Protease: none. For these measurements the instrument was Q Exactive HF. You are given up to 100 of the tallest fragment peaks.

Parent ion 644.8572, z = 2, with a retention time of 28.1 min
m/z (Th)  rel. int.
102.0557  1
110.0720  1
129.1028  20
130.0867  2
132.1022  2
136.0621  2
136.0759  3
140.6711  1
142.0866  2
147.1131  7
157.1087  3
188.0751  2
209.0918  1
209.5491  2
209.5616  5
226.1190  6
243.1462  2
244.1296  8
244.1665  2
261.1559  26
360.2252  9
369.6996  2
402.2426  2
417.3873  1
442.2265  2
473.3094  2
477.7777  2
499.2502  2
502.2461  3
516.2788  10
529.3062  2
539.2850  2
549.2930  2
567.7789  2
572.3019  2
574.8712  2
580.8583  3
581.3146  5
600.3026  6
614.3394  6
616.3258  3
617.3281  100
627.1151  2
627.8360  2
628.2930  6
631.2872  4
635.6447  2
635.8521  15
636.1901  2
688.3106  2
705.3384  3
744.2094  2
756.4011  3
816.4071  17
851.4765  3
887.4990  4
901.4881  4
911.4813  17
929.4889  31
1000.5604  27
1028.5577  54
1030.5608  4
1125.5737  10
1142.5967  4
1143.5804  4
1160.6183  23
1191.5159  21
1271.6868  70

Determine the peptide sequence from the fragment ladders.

Precursor (2+) at m/z 644.8572: neutral mass 1287.700 Da.

y ions: C-terminus first, starting mass water plus a proton (19.018):
y1 147.1131: +128.0953 = K
y2 261.1559: +114.0428 = N
y3 360.2252: +99.0693 = V
y4 473.3094: +113.0842 = L/I
Between the last y ion and the whole peptide (MH+): 815.40 = a gap, left open

Here is the b series, read from the N-terminus and starting from a proton (1.007):
b? 502.2461: +501.2388 = a gap, left open
b? 631.2872: +129.0411 = E
b? 688.3106: +57.0234 = G
b? 816.4071: +128.0965 = K
b? 929.4889: +113.0818 = L/I
b? 1028.5577: +99.0688 = V
b? 1142.5967: +114.0390 = N
From the last b ion to the whole peptide (MH+ - H2O): 128.10 = K

Reading, N- to C-terminus: <501.2388>EGKLVNK (unresolved stretches are given as masses). Read L as L or I.

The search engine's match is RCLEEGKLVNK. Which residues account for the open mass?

501.2388: RCLE, 501.237 by calculation
The peptide's calculated mass is 1287.697 Da.

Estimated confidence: secure
Peak annotations: 102.0557 is E immonium; 129.1028 is y1-H2O; 130.0867 is y1-NH3; 147.1131 is y1; 243.1462 is y2-H2O; 244.1296 is y2-NH3; 261.1559 is y2; 360.2252 is y3; 473.3094 is y4; 502.2461 is b4; 631.2872 is b5; 635.8521 is precursor-H2O(2+); 688.3106 is b6; 816.4071 is b7; 901.4881 is a8; 911.4813 is b8-H2O; 929.4889 is b8; 1000.5604 is a9; 1028.5577 is b9; 1125.5737 is b10-NH3; 1142.5967 is b10